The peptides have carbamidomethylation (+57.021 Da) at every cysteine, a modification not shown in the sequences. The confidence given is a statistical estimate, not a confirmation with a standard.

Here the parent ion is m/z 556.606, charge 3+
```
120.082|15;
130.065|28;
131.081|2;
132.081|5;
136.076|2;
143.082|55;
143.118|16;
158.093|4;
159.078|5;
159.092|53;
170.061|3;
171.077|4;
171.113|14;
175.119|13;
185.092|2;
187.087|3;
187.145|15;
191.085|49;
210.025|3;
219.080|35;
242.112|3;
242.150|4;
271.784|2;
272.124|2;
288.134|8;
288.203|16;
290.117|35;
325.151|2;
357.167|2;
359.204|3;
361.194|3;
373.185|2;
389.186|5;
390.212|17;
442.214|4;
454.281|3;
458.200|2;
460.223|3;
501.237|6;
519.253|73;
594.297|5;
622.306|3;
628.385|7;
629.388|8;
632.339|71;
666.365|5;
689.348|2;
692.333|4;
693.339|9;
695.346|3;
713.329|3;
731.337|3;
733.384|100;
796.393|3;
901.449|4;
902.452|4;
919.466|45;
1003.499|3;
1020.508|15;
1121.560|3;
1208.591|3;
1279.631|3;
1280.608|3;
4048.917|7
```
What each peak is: {"175.12": "y1 +R", "390.21": "y3 +NT", "519.25": "y4 +E", "632.34": "y5 +I", "733.38": "y6 +T", "919.47": "y7 +W", "1020.51": "y8 +T", "1121.56": "y9 +T", "1208.59": "y10 +S", "1279.63": "y11 +A", "219.08": "b2 +SM", "290.12": "b3 +A", "389.19": "b4 +V", "460.22": "b5 +A", "158.09": "y1-NH3", "373.19": "y3-NH3", "501.24": "y4-H2O", "901.45": "y7-H2O", "442.21": "b5-H2O", "731.34": "b8-H2O", "191.09": "a2", "131.08": "internal AS-CO", "143.12": "internal AV-CO", "159.08": "internal AS", "171.11": "internal AV", "242.15": "internal AVA", "288.13": "internal TW", "159.09": "immonium W", "902.45": "y7-H2O isotope"}
Suggested sequence: SMAVASTTWTIENTR
Conf.: 0.99
Not ruled out: none
Elemental formula: C70H114N20O25S | Explained intensity: 72% | Bond coverage: 12 of 14 | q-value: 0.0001 | Protein match: Small secreted protein (BJF96_g6691, A0A2J8D9Z8) | Position in protein: 27-41 | Protein's organism: Verticillium dahliae | Precursor neutral mass: 1666.796 Da

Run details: Sample species: Verticillium dahliae JR2. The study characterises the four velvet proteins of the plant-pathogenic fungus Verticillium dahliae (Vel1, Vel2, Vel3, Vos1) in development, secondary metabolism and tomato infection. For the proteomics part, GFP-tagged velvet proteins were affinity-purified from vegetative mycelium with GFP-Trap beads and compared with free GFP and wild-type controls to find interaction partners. Digestion enzyme: trypsin. The instrument was Q Exactive HF. Fragments with a clear isotope pattern were recalculated as singly charged ions.